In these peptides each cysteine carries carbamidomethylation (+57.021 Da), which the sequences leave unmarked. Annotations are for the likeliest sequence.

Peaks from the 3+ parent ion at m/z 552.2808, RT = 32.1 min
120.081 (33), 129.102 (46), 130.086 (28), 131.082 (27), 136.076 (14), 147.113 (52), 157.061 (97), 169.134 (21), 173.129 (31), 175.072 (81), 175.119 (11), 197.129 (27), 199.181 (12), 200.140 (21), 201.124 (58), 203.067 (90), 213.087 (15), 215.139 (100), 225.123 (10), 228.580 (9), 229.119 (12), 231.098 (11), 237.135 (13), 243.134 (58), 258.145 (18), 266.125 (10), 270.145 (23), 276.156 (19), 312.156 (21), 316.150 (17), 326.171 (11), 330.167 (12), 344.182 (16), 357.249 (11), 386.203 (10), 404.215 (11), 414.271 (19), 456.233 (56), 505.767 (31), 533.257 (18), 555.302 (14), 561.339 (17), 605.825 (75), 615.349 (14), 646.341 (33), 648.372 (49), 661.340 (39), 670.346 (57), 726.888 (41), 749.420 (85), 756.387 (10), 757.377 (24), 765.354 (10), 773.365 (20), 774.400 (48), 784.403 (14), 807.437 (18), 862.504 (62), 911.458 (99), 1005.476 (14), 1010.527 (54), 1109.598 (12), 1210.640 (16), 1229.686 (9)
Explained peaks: 129.102 y1-18, 130.086 y1-17, 147.113 y1, 173.129 TV-28 internal, 175.072 a2, 201.124 TV internal, 203.067 b2, 213.087 ET-18 internal, 229.119 DL internal, 231.098 ET internal, 237.135 VH internal, 258.145 y2-18, 266.125 HQ internal, 276.156 y2, 312.156 ETV-18 internal, 316.150 b3, 326.171 LET-18 internal, 330.167 ETV internal, 344.182 LET internal, 386.203 y3-18, 404.215 y3, 456.233 y7^2, 505.767 y8^2, 533.257 y4, 555.302 y9^2, 605.825 y10^2, 646.341 y5, 661.340 y11-18^2, 670.346 y11^2, 726.888 y12^2, 756.387 y6-18, 757.377 y6-17, 774.400 y6, 784.403 y13^2, 911.458 y7, 1010.527 y8, 1109.598 y9, 1210.640 y10
Best candidate: SDLETVVHQLEQEK (almost certain, 99%)
Formula: C70H115N19O27 | Precursor error: -0.2 ppm | Matched intensity: 61% | Backbone bonds with an ion: 13 of 13 | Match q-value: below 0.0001 | Protein: Centrosomal protein of 135 kDa (CEP135, Q66GS9) | Taxon: Homo sapiens | Measured neutral mass: 1653.821 Da | Order not shown by the fragments: none
Looks chimeric with: ELLTSFGPLK (2+, m/z 552.82): 243.134 b2, 357.249 y3, 414.271 y4, 561.339 y5, 648.372 y6, 749.420 y7, 862.504 y8

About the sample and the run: Organism(s): Homo sapiens. The sample: material: stress granule immunoprecipitate; genotype: FUS P525L; treatment: anti-GFP pull-down (GFP-G3BP1); stress: sodium arsenite 0.5 mM. The sample was digested using trypsin. Mass spectrometer: Orbitrap Exploris 480. Fragmentation method: HCD.